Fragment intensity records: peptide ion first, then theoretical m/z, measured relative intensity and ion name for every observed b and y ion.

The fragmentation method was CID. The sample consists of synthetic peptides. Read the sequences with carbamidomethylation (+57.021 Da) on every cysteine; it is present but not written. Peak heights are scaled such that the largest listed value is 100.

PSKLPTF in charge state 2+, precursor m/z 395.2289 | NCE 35
166.0863	44	y1
185.0921	13	b2
262.1656	1	b5 2+
267.1339	14	y2
313.1870	100	b3
346.7025	2	y6 2+
364.1867	56	y3
426.2711	33	b4
477.2708	10	y4
523.3239	7	b5
605.3657	40	y5
624.3715	43	b6
692.3978	90	y6

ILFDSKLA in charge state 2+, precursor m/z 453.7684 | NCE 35
203.1390	1	y2
227.1754	36	b2
340.6843	3	y6 2+
374.2438	5	b3
397.2263	1	y7 2+
409.2445	4	b7 2+
418.2660	5	y4
489.2708	2	b4
533.2930	10	y5
680.3614	100	y6
704.3978	4	b6
793.4454	5	y7
817.4818	4	b7

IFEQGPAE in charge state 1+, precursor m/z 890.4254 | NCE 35
261.1598	5	b2
316.1503	27	y3
373.1718	60	y4
390.2024	11	b3
501.2303	95	y5
518.2609	33	b4
575.2824	84	b5
630.2729	59	y6
672.3351	9	b6
743.3723	100	b7
777.3414	18	y7